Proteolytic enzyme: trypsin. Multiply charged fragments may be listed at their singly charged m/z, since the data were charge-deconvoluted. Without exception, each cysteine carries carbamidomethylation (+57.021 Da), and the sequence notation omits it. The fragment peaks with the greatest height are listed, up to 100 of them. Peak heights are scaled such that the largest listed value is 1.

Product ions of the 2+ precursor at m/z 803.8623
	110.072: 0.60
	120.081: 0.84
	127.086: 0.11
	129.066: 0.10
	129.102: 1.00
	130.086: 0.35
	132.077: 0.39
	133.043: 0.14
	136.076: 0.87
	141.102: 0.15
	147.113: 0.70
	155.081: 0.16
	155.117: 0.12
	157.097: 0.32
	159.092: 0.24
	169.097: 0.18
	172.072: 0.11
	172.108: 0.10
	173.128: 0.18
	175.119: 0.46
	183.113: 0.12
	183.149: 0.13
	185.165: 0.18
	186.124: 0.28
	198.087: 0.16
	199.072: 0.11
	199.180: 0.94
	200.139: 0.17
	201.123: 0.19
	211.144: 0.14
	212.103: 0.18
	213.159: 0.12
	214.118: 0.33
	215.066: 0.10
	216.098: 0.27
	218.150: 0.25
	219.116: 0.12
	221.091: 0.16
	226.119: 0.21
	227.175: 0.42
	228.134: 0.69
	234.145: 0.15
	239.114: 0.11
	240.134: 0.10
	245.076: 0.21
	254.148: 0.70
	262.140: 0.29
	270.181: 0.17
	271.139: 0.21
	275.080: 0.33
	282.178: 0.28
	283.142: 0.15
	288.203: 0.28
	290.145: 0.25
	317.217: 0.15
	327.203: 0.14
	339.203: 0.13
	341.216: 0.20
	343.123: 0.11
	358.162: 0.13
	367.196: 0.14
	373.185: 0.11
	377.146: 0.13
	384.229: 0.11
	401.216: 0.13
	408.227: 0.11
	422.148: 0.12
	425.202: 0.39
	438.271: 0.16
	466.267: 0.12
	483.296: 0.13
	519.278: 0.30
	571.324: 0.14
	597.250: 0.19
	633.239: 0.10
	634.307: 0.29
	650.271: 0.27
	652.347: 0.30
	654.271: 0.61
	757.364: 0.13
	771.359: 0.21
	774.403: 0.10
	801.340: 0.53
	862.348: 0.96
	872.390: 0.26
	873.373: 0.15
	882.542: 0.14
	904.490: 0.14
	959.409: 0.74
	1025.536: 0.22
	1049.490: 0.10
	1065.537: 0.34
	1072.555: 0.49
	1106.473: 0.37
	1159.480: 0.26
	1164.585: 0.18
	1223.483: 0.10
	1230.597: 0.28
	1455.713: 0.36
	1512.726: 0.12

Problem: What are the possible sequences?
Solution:
- LLNCFSAFGGDYDK: very strong, 99%

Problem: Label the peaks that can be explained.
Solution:
147.113 → y1
262.140 → y2
425.202 → y3
597.250 → y5
654.271 → y6
801.340 → y7
959.409 → y9
1106.473 → y10
227.175 → b2
341.216 → b3
129.102 → y1-H2O
130.086 → y1-NH3
1049.490 → b10-H2O
199.180 → a2
377.146 → internal FGGD
422.148 → internal NCF
120.081 → imm F
133.043 → imm C(cam)
136.076 → imm Y